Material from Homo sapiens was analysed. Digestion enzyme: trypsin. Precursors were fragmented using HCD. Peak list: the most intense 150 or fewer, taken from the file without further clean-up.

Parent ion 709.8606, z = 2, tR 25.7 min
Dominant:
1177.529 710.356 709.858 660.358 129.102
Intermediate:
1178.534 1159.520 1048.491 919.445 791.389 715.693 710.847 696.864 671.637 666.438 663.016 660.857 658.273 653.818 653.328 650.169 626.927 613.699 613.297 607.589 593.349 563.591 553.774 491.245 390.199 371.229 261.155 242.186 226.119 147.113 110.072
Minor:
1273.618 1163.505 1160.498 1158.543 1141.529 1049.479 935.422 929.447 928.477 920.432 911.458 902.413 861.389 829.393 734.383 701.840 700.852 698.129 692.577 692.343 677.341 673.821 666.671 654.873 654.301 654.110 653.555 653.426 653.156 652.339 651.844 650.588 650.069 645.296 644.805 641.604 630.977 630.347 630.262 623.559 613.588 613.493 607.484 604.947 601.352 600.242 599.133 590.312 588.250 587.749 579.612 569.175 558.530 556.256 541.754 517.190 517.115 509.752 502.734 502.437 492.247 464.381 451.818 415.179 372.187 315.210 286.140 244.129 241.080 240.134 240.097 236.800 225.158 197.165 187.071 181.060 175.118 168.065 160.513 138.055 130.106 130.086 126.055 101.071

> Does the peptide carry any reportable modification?
The answer is no.

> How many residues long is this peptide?
Length: 12 residues.

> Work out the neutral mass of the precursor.
1417.707 Da, which is the difference m/z − 1.00728 multiplied by 2.

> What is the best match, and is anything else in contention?
LKEEQNSVTENK (confidence 99%)

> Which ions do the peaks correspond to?
129.102	y1-H2O
709.858	p++
1177.529	y10
710.356	p++ isotope
491.245	y4
1178.534	y10 isotope
261.155	y2
1048.491	y9
147.113	y1
242.186	b2
371.229	b3
919.445	y8
390.199	y3
1159.520	y10-H2O
791.389	y7
677.341	y6
928.477	b8
590.312	y5
911.458	b8-NH3
700.852	p-H2O++
1160.498	y10-NH3
130.086	y1-NH3
644.805	y11-NH3++
244.129	y2-NH3
372.187	y3-H2O
902.413	y8-NH3
1141.529	b10-NH3
492.247	y4 isotope
829.393	b7
101.071	immonium Q
130.106	y1-H2O isotope
225.158	b2-NH3

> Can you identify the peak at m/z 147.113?
m/z 147.113 represents y1, namely the last residue (K), charge 1+.

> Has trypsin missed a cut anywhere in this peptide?
The number of missed sites is 1: after K2.

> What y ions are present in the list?
y1, y2, y3, y4, y5, y6, y7, y8, y9 and y10.

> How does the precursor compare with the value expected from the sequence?
The theoretical m/z is 709.8597, which gives an error of +1.2 ppm.